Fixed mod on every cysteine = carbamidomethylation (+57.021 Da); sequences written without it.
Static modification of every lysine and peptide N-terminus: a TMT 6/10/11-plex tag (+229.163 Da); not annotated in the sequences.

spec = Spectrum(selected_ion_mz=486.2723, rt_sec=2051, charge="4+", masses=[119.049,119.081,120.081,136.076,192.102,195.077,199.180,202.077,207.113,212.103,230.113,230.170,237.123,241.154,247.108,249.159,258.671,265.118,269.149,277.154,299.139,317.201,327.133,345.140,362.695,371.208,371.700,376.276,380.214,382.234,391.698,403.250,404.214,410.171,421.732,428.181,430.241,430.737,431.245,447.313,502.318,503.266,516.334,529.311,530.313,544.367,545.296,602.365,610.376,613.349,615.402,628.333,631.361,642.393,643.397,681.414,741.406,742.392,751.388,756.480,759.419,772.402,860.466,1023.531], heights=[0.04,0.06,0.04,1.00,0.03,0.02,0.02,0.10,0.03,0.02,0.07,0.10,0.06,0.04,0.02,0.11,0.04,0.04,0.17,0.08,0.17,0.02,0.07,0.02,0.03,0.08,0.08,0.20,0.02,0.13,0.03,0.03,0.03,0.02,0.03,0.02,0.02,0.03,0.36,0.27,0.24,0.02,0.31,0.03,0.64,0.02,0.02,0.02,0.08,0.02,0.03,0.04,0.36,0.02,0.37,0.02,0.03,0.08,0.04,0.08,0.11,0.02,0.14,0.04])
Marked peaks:
mz,ion
376.276,y1
516.334,y3
258.671,y3^2
631.361,y4
759.419,y5
380.214,y5^2
860.466,y6
430.737,y6^2
1023.531,y7
317.201,b1
431.245,b2
530.313,b3
643.397,b4
756.480,b5
613.349,y4-H2O
741.406,y5-H2O
742.392,y5-NH3
371.208,y5-H2O^2
371.700,y5-NH3^2
421.732,y6-H2O^2
503.266,y7-H2O^2
403.250,a2
502.318,a3
615.402,a4
212.103,int TQ-H2O
230.113,int TQ
237.123,int YT-CO
247.108,int YT-H2O
249.159,int IY-CO
265.118,int YT
277.154,int IY
299.139,int YY-CO
327.133,int YY
345.140,int TQD
410.171,int YYT-H2O
428.181,int YYT
136.076,imm Y
230.170,tag ion
Possible sequences:
#1 SNVLIYYTQDGT(-h2o)K | low, 60%
Neutral mass: 1941.060 Da

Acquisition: The biological material was derived from Chryseobacterium sp. P567. The sample: strain: WX1; material: cells; time: 24 h; medium: doxycycline degradation medium. The peptides come from proteins digested with trypsin. The fragmentation method was HCD, and the measurements were made on Orbitrap Exploris 480.